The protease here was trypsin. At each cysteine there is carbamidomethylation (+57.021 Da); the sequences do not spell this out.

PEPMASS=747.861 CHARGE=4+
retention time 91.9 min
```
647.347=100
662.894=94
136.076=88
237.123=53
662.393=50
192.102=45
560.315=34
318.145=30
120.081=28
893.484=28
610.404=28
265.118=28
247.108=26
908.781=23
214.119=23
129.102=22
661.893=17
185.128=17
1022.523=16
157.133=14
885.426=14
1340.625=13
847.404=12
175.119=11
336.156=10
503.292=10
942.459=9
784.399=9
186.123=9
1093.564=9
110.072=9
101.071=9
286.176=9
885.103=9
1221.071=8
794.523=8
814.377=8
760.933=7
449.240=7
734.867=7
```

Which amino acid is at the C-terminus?
It is arginine (R).

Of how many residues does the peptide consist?
26 residues.

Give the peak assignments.
y1 175.12; y4 503.29; y5 560.32; y6 647.35; y8 893.48; y9 1022.52; y10 1093.56; y12 1340.63; y13^2 734.87; y14^2 784.40; y21^2 1221.07; y21^3 814.38; y22^3 847.40; y23^3 885.10; y24^3 908.78; y25^3 942.46; b2 265.12; b3 336.16; b4 449.24; b2-H2O 247.11; b3-H2O 318.15; a2 237.12; int(AL-CO) 157.13; int(AL) 185.13; int(TAL) 286.18; imm(Q) 101.07; imm(F) 120.08; imm(Y) 136.08

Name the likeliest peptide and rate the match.
  YTALVDQEEKEDVKSCAEFVSGSQLR: almost certain